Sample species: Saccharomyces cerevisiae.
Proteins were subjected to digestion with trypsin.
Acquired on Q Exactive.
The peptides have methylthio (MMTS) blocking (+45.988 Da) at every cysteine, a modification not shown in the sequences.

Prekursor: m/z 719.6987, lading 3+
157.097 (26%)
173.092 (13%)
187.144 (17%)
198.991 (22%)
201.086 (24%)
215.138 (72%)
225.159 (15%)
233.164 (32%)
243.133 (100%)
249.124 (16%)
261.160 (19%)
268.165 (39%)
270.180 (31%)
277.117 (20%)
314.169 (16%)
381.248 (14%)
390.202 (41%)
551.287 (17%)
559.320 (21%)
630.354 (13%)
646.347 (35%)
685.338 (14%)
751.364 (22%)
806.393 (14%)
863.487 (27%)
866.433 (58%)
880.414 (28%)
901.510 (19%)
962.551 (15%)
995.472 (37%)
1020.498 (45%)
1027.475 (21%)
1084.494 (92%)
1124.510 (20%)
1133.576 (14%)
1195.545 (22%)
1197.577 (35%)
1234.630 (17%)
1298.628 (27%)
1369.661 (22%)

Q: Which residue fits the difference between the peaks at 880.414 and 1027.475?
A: The residue mass of phenylalanine (F) is 147.068, which matches the gap of 147.061.

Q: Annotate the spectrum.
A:
551.287	y4
751.364	y6 +AE
880.414	y7 +E
1027.475	y8 +F
1084.494	y9 +G
1197.577	y10 +L
1298.628	y11 +T
1369.661	y12 +A
685.338	y12++
806.393	y14++ +LE
157.097	b2 +GV
270.180	b3 +I
1020.498	y9-CH4SO
1133.576	y10-CH4SO
1234.630	y11-CH4SO
314.169	int LEA
390.202	int IEF

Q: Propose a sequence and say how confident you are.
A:
1. GVIEFLEATLGFEAEEM(+15.99)KK - 0.99